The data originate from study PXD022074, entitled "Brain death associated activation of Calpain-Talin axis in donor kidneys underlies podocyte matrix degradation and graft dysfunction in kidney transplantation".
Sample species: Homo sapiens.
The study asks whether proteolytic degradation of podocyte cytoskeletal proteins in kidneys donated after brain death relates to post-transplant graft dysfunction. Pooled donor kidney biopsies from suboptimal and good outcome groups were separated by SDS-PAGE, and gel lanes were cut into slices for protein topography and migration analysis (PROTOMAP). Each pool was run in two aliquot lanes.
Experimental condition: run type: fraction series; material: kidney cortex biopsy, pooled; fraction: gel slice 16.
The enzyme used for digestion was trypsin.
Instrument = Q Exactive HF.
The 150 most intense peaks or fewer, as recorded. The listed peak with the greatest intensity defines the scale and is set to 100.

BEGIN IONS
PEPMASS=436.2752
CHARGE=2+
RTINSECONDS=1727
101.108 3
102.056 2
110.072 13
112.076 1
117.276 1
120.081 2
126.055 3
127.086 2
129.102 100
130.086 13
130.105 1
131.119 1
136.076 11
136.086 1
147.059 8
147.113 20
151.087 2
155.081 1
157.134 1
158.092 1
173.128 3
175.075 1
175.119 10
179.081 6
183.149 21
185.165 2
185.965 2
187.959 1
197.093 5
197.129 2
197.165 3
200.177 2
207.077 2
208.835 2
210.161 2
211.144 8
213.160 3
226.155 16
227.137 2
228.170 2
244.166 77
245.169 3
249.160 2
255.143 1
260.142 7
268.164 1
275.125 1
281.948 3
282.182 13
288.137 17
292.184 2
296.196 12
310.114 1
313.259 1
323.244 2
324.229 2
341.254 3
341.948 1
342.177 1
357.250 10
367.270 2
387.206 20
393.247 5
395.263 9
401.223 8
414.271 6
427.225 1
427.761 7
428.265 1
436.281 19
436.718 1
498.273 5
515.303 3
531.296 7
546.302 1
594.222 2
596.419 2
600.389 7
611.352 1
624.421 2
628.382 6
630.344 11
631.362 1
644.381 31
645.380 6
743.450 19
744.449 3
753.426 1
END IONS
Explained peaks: {"147.11": "y1 +K", "244.17": "y2 +P", "357.25": "y3 +I", "531.30": "y4 +C[+71.0371]", "644.38": "y5 +I", "743.45": "y6 +V", "228.17": "b2 +KV", "341.25": "b3 +I", "515.30": "b4 +C[+71.0371]", "628.38": "b5 +I", "129.10": "y1-H2O", "130.09": "y1-NH3", "226.16": "y2-H2O", "227.14": "y2-NH3", "210.16": "b2-H2O", "211.14": "b2-NH3", "323.24": "b3-H2O", "324.23": "b3-NH3", "498.27": "b4-NH3", "101.11": "a1", "200.18": "a2", "313.26": "a3", "600.39": "a5", "427.76": "precursor-NH3++", "387.21": "int. VIC[+71.0371]", "401.22": "int. IC[+71.0371]I", "130.11": "y1-H2O isotope", "245.17": "y2 isotope", "428.27": "precursor-NH3++ isotope", "645.38": "y5 isotope", "744.45": "y6 isotope"}
Assignment: KVIC[+71.0371]IPK
Confidence in the match: probable
Molecular formula: C40H74N10O9S
Calculated monoisotopic mass: 870.5361 Da
Intensity explained: 62%
Source protein: Aldo-keto reductase family 1 member A1 (AKR1A1, P14550)
Position in protein: 257-263
Neutral mass: 870.536 Da
Order not shown by the fragments: none